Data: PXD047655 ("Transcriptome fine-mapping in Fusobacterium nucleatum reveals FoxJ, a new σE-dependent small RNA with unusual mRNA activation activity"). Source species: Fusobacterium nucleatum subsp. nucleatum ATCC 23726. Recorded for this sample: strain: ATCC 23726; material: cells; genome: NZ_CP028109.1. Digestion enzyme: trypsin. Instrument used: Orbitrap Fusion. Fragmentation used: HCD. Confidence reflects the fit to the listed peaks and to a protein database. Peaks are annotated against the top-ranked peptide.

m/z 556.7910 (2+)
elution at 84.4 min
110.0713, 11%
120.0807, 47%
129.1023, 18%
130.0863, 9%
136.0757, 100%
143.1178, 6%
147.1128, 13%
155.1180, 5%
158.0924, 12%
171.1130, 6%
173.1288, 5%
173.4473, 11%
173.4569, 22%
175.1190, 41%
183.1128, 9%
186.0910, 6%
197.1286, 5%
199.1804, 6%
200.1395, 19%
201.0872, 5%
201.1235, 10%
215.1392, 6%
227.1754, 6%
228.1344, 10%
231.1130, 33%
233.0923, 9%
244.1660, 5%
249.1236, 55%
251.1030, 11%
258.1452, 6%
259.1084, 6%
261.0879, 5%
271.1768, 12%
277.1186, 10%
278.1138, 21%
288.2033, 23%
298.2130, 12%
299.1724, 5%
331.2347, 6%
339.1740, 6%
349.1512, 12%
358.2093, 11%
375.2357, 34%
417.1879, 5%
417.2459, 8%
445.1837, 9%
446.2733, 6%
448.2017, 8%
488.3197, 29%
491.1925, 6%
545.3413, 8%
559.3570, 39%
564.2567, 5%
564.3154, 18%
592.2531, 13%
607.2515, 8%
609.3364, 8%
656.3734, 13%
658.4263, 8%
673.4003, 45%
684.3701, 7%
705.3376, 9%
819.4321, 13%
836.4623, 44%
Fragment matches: y1 175.1190, y2 288.2033, y3 375.2357, y4 488.3197, y5 559.3570, y6 673.4003, y7 836.4623, b2 277.1186, y1-NH3 158.0924, y2-NH3 271.1768, y3-NH3 358.2093, y6-NH3 656.3734, y7-NH3 819.4321, b2-H2O 259.1084, b5-H2O 607.2515, a2 249.1236, internal LS-CO 173.1288, internal LS-H2O 183.1128, internal LS 201.1235, internal YN 278.1138, internal NAL 299.1724, internal YNA 349.1512, imm(F) 120.0807, imm(Y) 136.0757
Peptide matches:
1. EFYNALSLR: 99%
PTMs: none; Chemical formula: C51H77N13O15; Theoretical neutral mass: 1111.5662 Da; Mass error: +1.1 ppm; Backbone bonds with an ion: 7 of 8; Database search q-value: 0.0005; From protein: Ribonucleoside-diphosphate reductase (HMPREF0397_1717, D5RET2); Protein positions: 195-203; Taxon: Fusobacterium nucleatum; Neutral mass: 1111.567 Da; Stretches of unproven order: E1-F2